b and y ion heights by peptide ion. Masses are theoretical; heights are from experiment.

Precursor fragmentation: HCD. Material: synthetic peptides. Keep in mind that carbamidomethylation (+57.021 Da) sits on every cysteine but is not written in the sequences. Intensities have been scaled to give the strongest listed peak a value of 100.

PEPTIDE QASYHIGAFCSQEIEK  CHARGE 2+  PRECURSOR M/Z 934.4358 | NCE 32
147.113	23	y1
200.103	18	b2
276.155	30	y2
287.135	10	b3
389.239	21	y3
518.282	15	y4
587.257	37	b5
646.341	7	y5
700.341	25	b6
709.840	19	y12(2+)
733.373	14	y6
757.363	4	b7
791.372	5	y13(2+)
828.400	6	b8
834.888	9	y14(2+)
870.406	4	y15(2+)
893.403	20	y7
975.468	6	b9
1040.472	20	y8
1111.509	13	y9
1135.499	5	b10
1168.530	100	y10
1222.531	4	b11
1281.614	39	y11
1418.673	15	y12
1479.632	7	b13
1592.716	3	b14
1668.769	2	y14

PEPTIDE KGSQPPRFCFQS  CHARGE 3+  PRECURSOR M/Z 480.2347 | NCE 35
106.050	48	y1
137.081	1	b3(2+)
186.124	6	b2
234.108	2	y2
273.156	4	b3
376.214	7	b7(2+)
401.214	13	b4
449.748	19	b8(2+)
498.267	3	b5
529.764	100	b9(2+)
603.298	26	b10(2+)
667.327	8	b11(2+)
898.489	1	b8

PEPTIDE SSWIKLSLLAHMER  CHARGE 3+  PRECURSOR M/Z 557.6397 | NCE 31
175.071	11	b2
175.119	40	y1
286.634	59	y4(2+)
304.162	8	y2
322.153	32	y5(2+)
361.151	30	b3
378.695	9	y6(2+)
435.202	34	y3
474.235	10	b4
478.753	19	y8(2+)
535.295	41	y9(2+)
572.261	63	y4
599.342	100	y10(2+)
618.859	9	b11(2+)
643.298	67	y5
655.884	40	y11(2+)
684.379	8	b12(2+)
748.924	28	y12(2+)
756.382	26	y6
802.446	11	b7
869.466	8	y7
915.530	15	b8
956.498	28	y8
1069.582	27	y9

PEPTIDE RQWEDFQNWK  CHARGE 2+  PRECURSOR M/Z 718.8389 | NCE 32
147.113	33	y1
285.167	15	b2
333.192	47	y2
431.696	6	b6(2+)
447.235	22	y3
471.246	7	b3
495.725	2	b7(2+)
552.747	3	b8(2+)
575.294	2	y4
600.289	21	b4
645.786	10	b9(2+)
715.316	100	b5
722.362	21	y5
837.389	3	y6
862.384	32	b6
990.443	60	b7
1104.486	99	b8
1152.511	4	y8
1290.565	15	b9

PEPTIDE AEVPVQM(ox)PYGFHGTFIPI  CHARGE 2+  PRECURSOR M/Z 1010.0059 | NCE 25
201.087	19	b2
229.155	100	y2
300.155	8	b3
342.239	5	y3
397.208	5	b4
496.277	3	b5
624.335	4	b6
647.376	1	y6
698.342	1	y12(2+)
762.371	2	y13(2+)
765.856	1	b14(2+)
771.371	12	b7
784.435	2	y7
839.390	5	b15(2+)
860.432	46	y15(2+)
868.423	1	b8
895.932	12	b16(2+)
909.966	6	y16(2+)
931.504	1	y8
944.459	1	b17(2+)
988.525	2	y9
1031.487	1	b9
1088.508	1	b10
1151.588	1	y10
1235.577	1	b11
1248.641	19	y11
1372.635	1	b12
1395.677	7	y12
1429.657	1	b13
1523.735	3	y13
1530.705	1	b14
1622.804	1	y14
1677.773	3	b15
1719.856	7	y15
1790.857	17	b16
1818.925	1	y16

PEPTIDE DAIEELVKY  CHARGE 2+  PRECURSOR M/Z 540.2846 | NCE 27
182.081	40	y1
187.071	42	b2
300.155	22	b3
310.176	62	y2
390.711	1	y6(2+)
409.245	15	y3
429.198	9	b4
447.253	23	y7(2+)
449.748	1	b8(2+)
482.771	1	y8(2+)
522.329	13	y4
558.241	20	b5
651.371	39	y5
671.325	33	b6
770.393	15	b7
780.414	100	y6
893.498	44	y7
898.488	2	b8
964.535	1	y8

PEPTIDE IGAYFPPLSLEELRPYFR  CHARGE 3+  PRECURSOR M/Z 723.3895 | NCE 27
171.113	6	b2
175.119	1	y1
242.150	9	b3
405.213	3	b4
426.248	1	y6(2+)
552.282	4	b5
582.303	1	y4
611.833	1	y9(2+)
649.334	1	b6
655.349	1	y10(2+)
711.891	1	y11(2+)
760.417	9	y12(2+)
808.943	100	y13(2+)
851.489	1	y6
882.478	31	y14(2+)
964.009	11	y15(2+)
980.531	1	y7
999.528	4	y16(2+)
1028.039	12	y17(2+)

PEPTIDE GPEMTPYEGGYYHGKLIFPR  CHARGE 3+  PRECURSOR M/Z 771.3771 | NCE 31
155.081	23	b2
175.119	9	y1
272.172	10	y2
284.124	43	b3
415.165	5	b4
419.240	13	y3
484.295	5	y8(2+)
516.212	8	b5
532.324	5	y4
613.265	1	b6
645.408	10	y5
675.870	3	y11(2+)
704.380	16	y12(2+)
768.902	17	y13(2+)
773.503	4	y6
830.525	23	y7
850.433	16	y14(2+)
898.960	100	y15(2+)
949.483	23	y16(2+)
967.584	15	y8
1015.004	9	y17(2+)
1079.525	5	y18(2+)
1130.647	10	y9
1293.710	3	y10
1350.732	4	y11
1407.753	10	y12
1536.796	5	y13
1699.859	2	y14

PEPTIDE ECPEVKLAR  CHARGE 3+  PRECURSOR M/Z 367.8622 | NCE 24
175.119	3	y1
244.171	2	y4(2+)
246.156	3	y2
290.081	2	b2
293.705	5	y5(2+)
358.227	3	y6(2+)
359.240	10	y3
406.753	100	y7(2+)
486.768	3	y8(2+)
487.335	9	y4
586.404	18	y5
715.446	8	y6

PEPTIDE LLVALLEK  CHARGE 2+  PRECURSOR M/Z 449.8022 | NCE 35
147.113	26	y1
227.175	54	b2
276.155	24	y2
326.244	4	b3
389.239	30	y3
397.281	15	b4
502.324	18	y4
573.361	41	y5
672.429	100	y6
785.513	19	y7

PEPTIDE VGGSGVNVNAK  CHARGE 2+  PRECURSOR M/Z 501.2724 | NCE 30
147.113	4	y1
157.097	28	b2
214.119	13	b3
218.150	5	y2
273.156	5	y5(2+)
301.151	5	b4
332.193	17	y3
351.201	1	y7(2+)
358.172	6	b5
394.717	4	y8(2+)
423.227	2	y9(2+)
431.261	9	y4
451.738	2	y10(2+)
457.241	2	b6
545.304	34	y5
571.283	5	b7
644.373	13	y6
670.352	1	b8
701.394	36	y7
788.426	15	y8
845.448	42	y9
855.432	1	b10
902.469	100	y10

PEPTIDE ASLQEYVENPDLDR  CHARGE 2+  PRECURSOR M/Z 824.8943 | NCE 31
159.076	8	b2
175.119	45	y1
272.160	9	b3
290.146	13	y2
403.230	61	y3
529.262	13	b5
615.310	73	y5
729.353	57	y6
858.395	72	y7
957.464	68	y8
1120.527	100	y9
1249.570	72	y10
1377.628	15	y11

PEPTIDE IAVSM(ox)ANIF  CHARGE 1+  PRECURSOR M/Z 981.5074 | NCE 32
185.128	38	b2
279.170	13	y2
284.197	32	b3
371.229	22	b4
518.264	43	b5
589.301	46	b6
703.344	100	b7
816.428	63	b8

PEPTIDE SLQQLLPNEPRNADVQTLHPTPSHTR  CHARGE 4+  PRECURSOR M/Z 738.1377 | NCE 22
175.119	1	y1
201.123	11	b2
329.182	10	b3
398.209	1	y7(2+)
457.241	9	b4
466.738	2	y8(2+)
570.325	14	b5
597.310	1	y5
643.001	5	y17(3+)
683.409	10	b6
686.016	1	y18(3+)
687.368	2	y12(2+)
698.358	1	y6
724.030	1	y19(3+)
756.381	100	y20(3+)
794.075	57	y21(3+)
795.411	7	y7
831.770	29	y22(3+)
874.456	32	y23(3+)
917.142	10	y24(3+)
932.470	1	y8